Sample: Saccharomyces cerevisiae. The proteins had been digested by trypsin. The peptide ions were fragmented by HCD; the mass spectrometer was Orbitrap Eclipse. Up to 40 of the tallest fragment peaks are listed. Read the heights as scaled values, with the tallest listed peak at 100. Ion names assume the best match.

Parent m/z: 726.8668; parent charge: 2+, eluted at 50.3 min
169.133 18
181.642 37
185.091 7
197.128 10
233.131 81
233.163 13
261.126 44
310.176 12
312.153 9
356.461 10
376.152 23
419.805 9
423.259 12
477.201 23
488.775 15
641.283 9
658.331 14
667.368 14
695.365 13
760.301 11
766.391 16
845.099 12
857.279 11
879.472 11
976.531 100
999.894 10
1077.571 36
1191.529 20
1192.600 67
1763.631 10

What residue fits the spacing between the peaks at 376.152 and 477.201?
The gap is 101.049, which matches threonine (T), residue mass 101.048.

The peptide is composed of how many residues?
It contains 12 residues.

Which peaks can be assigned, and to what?
310.176 [y2], 423.259 [y3], 766.391 [y6], 879.472 [y7], 976.531 [y8], 488.775 [y8^2], 1077.571 [y9], 1192.600 [y10], 261.126 [b2], 376.152 [b3], 477.201 [b4], 197.128 [b2-CH4SO], 312.153 [b3-CH4SO], 233.131 [a2], 667.368 [int(PIDEVL)]

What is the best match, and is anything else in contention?
M[+15.9949]LDTPIDEVLYK
Confidence: 99%
Close rivals: nothing close

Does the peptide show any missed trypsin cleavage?
No.

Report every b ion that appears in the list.
b2, b3 and b4.

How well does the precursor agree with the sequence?
m/z (calc) = 726.8682; error = -1.9 ppm.

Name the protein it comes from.
Rab GDP-dissociation inhibitor (GDI1, P39958), residues 258 to 269.